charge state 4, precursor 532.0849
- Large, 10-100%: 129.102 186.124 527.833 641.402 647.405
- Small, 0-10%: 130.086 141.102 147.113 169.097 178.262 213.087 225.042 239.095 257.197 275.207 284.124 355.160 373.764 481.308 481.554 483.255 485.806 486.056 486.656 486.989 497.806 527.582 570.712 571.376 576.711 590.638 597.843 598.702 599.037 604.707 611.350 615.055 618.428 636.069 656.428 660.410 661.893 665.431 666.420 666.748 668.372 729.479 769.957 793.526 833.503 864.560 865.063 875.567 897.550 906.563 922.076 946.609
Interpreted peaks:
| m/z | ion |
|---|---|
| 129.10 | y1-H2O |
| 130.09 | y1-NH3 |
| 147.11 | y1 |
| 169.10 | b2-NH3 |
| 186.12 | b2 |
| 213.09 | int. PD |
| 257.20 | y2-H2O |
| 275.21 | y2 |
| 284.12 | int. PDA |
| 355.16 | int. PDAA |
| 373.76 | y6(2+) |
| 483.26 | int. PDAAK |
| 485.81 | y18(4+) |
| 486.06 | y18(4+)+i |
| 486.66 | y13(3+) |
| 486.99 | y13(3+)+i |
| 527.58 | precursor-H2O(4+) |
| 527.83 | precursor-NH3(4+) |
| 576.71 | y16(3+) |
| 611.35 | int. PDAAKK |
| 615.06 | y17(3+) |
| 618.43 | y5 |
| 647.41 | y18(3+) |
| 656.43 | y12-H2O(2+) |
| 660.41 | b19(3+) |
| 665.43 | y12(2+) |
| 668.37 | b7 |
| 729.48 | y13(2+) |
| 793.53 | y14(2+) |
| 864.56 | y16(2+) |
| 865.06 | y16(2+)+i |
| 875.57 | y7 |
| 922.08 | y17(2+) |
| 946.61 | y8 |
Best hit: GKPDAAKKGVVKAEKSKKKK
P(correct): 0.99
Modified residues: none | Molecular formula: C94H173N29O26 | Calculated monoisotopic mass: 2124.3107 Da | Error: -0.1 ppm | Bond coverage: 12 of 19 | Measured neutral mass: 2124.310 Da

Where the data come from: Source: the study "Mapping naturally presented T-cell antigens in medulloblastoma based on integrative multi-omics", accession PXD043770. Biological source: Homo sapiens. Immunopeptidomics atlas of medulloblastoma: HLA class I and class II peptides were immunoprecipitated from tumors of patients and sequenced by LC-MS/MS to find tumor-associated antigens, compared against a benign immunopeptidome database and integrated with transcriptomic and epigenetic data. Each tumor gives HLA class I and, for some, class II eluates, often with repeated injections. Sample details: material: brain tumor tissue; clinical group: medulloblastoma; extract: HLA class II immunoprecipitation (Tü39 and L243). The peptides were measured without protease digestion. For these measurements the instrument was Orbitrap Fusion Lumos and fragmentation was done by HCD.